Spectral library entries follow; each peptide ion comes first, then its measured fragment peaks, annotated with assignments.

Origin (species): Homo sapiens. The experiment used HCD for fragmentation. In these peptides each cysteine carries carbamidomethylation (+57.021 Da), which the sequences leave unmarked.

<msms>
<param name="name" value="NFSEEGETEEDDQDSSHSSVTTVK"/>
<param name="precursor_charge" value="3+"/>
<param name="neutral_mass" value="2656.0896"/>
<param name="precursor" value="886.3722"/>
<peak_mz>185.092 187.071 189.087 199.071 201.124 213.088 217.081 217.100 231.098 234.123 235.106 241.082 245.092 246.181 258.107 258.145 259.093 262.118 314.113 315.488 328.115 331.139 332.122 346.128 347.229 349.149 370.126 388.133 399.151 443.157 448.277 460.182 469.185 475.172 514.168 528.190 531.184 570.245 590.198 607.236 611.212 634.376 637.254 695.826 721.405 753.337 776.256 793.311 808.851 810.341 817.860 833.389 845.987 853.184 853.387 853.604 858.466 869.024 873.363 873.881 880.702 882.377 883.391 888.501 894.345 921.346 923.895 932.907 937.372 945.502 961.343 979.922 988.415 988.928 997.420 1008.946 1016.939 1025.938 1032.526 1072.963 1073.951 1081.464 1081.953 1090.456 1145.970 1146.477 1147.562 1154.970 1180.474 1181.480 1189.487 1198.499 1268.511 1275.615 1276.633 1277.573 1390.634 1505.658 1506.687 1507.664</peak_mz>
<relInt>2 3 3 2 2 2 12 18 3 100 3 3 13 9 3 2 4 51 4 2 3 13 2 12 8 13 2 4 4 4 15 12 3 2 3 4 3 2 3 8 3 9 3 4 19 4 3 3 3 3 14 9 3 7 14 3 8 3 3 4 8 14 3 9 3 4 10 36 75 8 4 3 4 9 10 3 10 47 14 4 3 13 19 24 4 11 15 21 3 4 12 50 4 4 7 3 8 9 7 4</relInt>
<ann>"" "internal EG" "internal SE-CO" "internal SE-H2O" "internal VT" "internal ET-H2O" "internal SE" "" "internal ET" "a2" "internal FS" "internal EE-H2O" "b2-NH3" "y2" "" "" "internal EE" "b2" "" "" "" "b3-H2O" "b3-NH3" "" "y3" "b3" "" "" "" "" "y4" "b4-H2O" "" "" "" "" "" "" "" "b5" "" "y6" "" "y13++" "y7" "y14++" "" "" "y15-H2O++" "" "y15++" "" "" "" "" "" "y8" "" "y16-H2O++" "" "prec-NH3+++" "y16++" "" "" "b8" "" "y17-H2O++" "y17++" "" "y9" "" "" "y18-H2O++" "" "y18++" "" "y19-H2O++" "y19++" "y10" "" "" "y20-H2O++" "y20-NH3++" "y20++" "y21-H2O++" "y21-NH3++" "y11" "y21++" "" "" "y22-H2O++" "y22++" "" "y12" "" "" "y13" "y14" "" ""</ann>
</msms>
Est. probability: 99%

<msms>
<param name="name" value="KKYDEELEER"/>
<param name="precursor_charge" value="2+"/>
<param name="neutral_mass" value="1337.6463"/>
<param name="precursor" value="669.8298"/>
<peak_mz>101.107 115.859 129.102 175.119 180.960 222.160 239.188 240.171 247.145 257.197 287.133 299.001 304.162 394.853 402.170 417.769 420.260 433.201 435.667 499.722 535.285 546.287 596.787 597.270 605.782 643.790 648.359 660.825 661.320 664.324 675.329 742.175 804.373 906.463 918.101 919.400 1035.497 1065.448 1082.462 1164.567 1165.535 1191.487 1210.558</peak_mz>
<relInt>5 1 38 8 1 3 3 5 2 19 1 1 15 1 1 1 6 3 1 2 6 6 1 3 45 2 1 8 25 2 5 1 15 2 1 28 7 2 100 2 1 1 28</relInt>
<ann>"a1" "" "" "y1" "" "" "b2-H2O" "b2-NH3" "" "b2" "y2-NH3" "" "y2" "" "" "" "b3" "y3" "" "" "b4" "y4" "" "y9-NH3++" "y9++" "" "" "prec-H2O++" "prec-NH3++" "b5" "y5" "" "y6" "b7" "" "y7" "b8" "" "y8" "" "" "" "y9"</ann>
</msms>
Est. probability: 99%

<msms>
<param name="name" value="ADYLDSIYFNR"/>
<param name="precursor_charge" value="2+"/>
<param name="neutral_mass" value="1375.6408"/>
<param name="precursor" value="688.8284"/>
<peak_mz>99.056 101.071 102.055 104.053 110.071 119.049 120.081 129.102 130.065 132.081 136.076 141.066 147.113 150.058 159.077 159.113 175.119 183.112 187.071 187.144 201.123 213.087 236.070 246.124 249.160 251.102 263.143 272.135 277.154 279.097 289.162 298.140 304.130 316.149 322.139 346.177 350.134 392.181 417.214 418.196 419.204 435.224 436.230 463.221 479.213 537.236 542.229 578.239 582.267 599.293 608.267 707.343 712.379 763.382 782.381 799.409 854.401 896.416 897.422 914.436 984.400 1002.424 1010.493 1027.520 1029.508 1115.506 1116.491 1190.568 1191.569</peak_mz>
<relInt>1 1 1 1 5 3 9 6 1 2 100 4 2 3 4 1 8 1 7 1 2 1 2 1 13 4 3 5 6 3 6 3 5 3 3 1 26 7 3 2 2 3 10 1 1 1 1 2 3 31 5 4 9 1 1 30 3 3 8 52 2 4 1 15 2 4 1 2 2</relInt>
<ann>"" "" "" "" "" "" "immonium F" "" "" "" "immonium Y" "" "" "" "a2" "" "y1" "internal SI-H2O" "b2" "" "internal SI" "" "" "" "internal YL-CO" "internal DY-CO" "" "y2-NH3" "internal YL" "internal DY" "y2" "internal LDS-H2O" "" "internal LDS" "a3" "" "b3" "internal DYL" "" "" "y3-NH3" "a4" "y3" "b4" "internal YLDS" "" "" "" "y4-NH3" "y4" "" "" "y5" "" "y6-NH3" "y6" "" "" "" "y7" "" "" "y8-NH3" "y8" "" "" "" "" ""</ann>
</msms>
Est. probability: 99%